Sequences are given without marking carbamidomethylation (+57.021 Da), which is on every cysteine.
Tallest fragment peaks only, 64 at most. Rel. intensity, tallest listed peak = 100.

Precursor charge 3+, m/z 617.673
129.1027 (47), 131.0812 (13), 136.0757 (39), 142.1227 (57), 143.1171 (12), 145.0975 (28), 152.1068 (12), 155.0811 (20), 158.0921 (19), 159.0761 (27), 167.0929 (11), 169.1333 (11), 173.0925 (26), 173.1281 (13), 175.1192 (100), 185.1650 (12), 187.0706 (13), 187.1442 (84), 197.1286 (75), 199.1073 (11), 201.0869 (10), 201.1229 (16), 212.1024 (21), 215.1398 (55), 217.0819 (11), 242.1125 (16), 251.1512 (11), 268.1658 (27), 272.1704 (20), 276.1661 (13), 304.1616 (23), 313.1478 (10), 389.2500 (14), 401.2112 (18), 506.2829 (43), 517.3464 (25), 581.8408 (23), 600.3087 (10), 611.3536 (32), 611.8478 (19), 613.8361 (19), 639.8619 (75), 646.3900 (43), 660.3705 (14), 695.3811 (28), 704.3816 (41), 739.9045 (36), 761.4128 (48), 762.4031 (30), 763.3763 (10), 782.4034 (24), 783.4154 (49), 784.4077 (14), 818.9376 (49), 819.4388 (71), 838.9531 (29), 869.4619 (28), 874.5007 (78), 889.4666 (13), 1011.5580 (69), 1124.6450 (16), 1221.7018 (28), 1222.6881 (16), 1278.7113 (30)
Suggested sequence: ITASAEGPLHLDEKLTR, 99%
Molecular formula: C80H135N23O27 | Monoisotopic mass: 1849.9898 Da | Matched intensity: 71% | Bond coverage: 16 of 16 | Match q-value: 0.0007 | Species: Streptomyces peucetius | Observed mass: 1849.997 Da
Fragment assignments:
129.1027 47 ?
131.0812 13 int(AS-CO)
136.0757 39 ?
142.1227 57 ?
143.1171 12 ?
145.0975 28 int(TA-CO)
152.1068 12 ?
155.0811 20 int(GP)
158.0921 19 y1-NH3
159.0761 27 int(AS)
167.0929 11 ?
169.1333 11 ?
173.0925 26 int(TA)
173.1281 13 ?
175.1192 100 y1
185.1650 12 ?
187.0706 13 int(EG)
187.1442 84 a2
197.1286 75 b2-H2O
199.1073 11 ?
201.0869 10 int(AE)
201.1229 16 ?
212.1024 21 ?
215.1398 55 b2
217.0819 11 ?
242.1125 16 ?
251.1512 11 int(LH)
268.1658 27 b3-H2O
272.1704 20 ?
276.1661 13 y2
304.1616 23 ?
313.1478 10 ?
389.2500 14 y3
401.2112 18 ?
506.2829 43 y8(2+)
517.3464 25 y4
581.8408 23 ?
600.3087 10 ?
611.3536 32 y10(2+)
611.8478 19 ?
613.8361 19 ?
639.8619 75 y11(2+)
646.3900 43 y5
660.3705 14 ?
695.3811 28 y12-H2O(2+)
704.3816 41 y12(2+)
739.9045 36 y13(2+)
761.4128 48 y6
762.4031 30 ?
763.3763 10 ?
782.4034 24 ?
783.4154 49 y14(2+)
784.4077 14 ?
818.9376 49 y15(2+)
819.4388 71 y15(2+)+i
838.9531 29 b16(2+)
869.4619 28 y16(2+)
874.5007 78 y7
889.4666 13 ?
1011.5580 69 y8
1124.6450 16 y9
1221.7018 28 y10
1222.6881 16 ?
1278.7113 30 y11

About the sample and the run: Material from Streptomyces peucetius subsp. caesius was analysed. Protease: trypsin. The peptide ions were fragmented by HCD; the mass spectrometer was Q Exactive HF.